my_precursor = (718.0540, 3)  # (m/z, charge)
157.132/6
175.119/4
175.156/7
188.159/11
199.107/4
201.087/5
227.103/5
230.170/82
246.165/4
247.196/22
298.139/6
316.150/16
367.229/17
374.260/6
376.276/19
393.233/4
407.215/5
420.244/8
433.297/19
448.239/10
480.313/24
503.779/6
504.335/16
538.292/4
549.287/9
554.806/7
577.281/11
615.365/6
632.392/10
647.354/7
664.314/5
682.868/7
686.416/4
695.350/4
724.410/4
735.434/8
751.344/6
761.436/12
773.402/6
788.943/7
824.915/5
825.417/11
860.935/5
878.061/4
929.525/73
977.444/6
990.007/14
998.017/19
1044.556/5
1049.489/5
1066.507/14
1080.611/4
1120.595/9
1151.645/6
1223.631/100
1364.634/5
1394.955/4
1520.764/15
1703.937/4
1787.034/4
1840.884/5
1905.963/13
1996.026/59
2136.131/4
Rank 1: [+229.1629]-W[+31.9898]ESSK[+229.1629]DPAEQAGK[+229.1629], 90%
PTMs: a TMT 6/10/11-plex tag on the N-terminus, dioxidation on W1, a TMT 6/10/11-plex tag on K5 and a TMT 6/10/11-plex tag on K13
Calculated mass: 2151.1416 Da
Share of listed intensity explained: 53%
Cleavages seen: 11 of 12
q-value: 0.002
Organism: Mus musculus
Observed mass: 2151.140 Da
Order not shown by the fragments: P7-A8
What each peak is:
y1 +K[+229.1629] 376.276
y2 +G 433.297
y3 +A 504.335
y4 +Q 632.392
y5 +E 761.436
y7 +PA 929.525
y8 +D 1044.556
b1 +[+229.1629]-W[+31.9898] 448.239
b2 +E 577.281
b3 +S 664.314
b4 +S 751.344
b5^2+ +K[+229.1629] 554.806
b6 +D 1223.631
b9 +PAE 1520.764
b10^2+ +Q 824.915
y4-NH3 615.365
a1 420.244
a2 549.287
int. AE 201.087
int. PAE 298.139
int. SSK[+229.1629]D 647.354
tag ion 230.170

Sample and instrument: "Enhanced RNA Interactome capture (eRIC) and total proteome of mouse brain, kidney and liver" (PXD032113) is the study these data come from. Sample organism: Mus musculus. Ex vivo enhanced RNA interactome capture (eRIC) was used to define the RNA-bound proteomes of mouse brain, kidney and liver, comparing UV-crosslinked organ cryosections with non-crosslinked controls and with the total proteome input. Recorded for this sample: strain: C57BL/6J; genotype: wild type. Proteolysis was carried out with trypsin. The mass spectrometer used for acquisition was Orbitrap Fusion Lumos.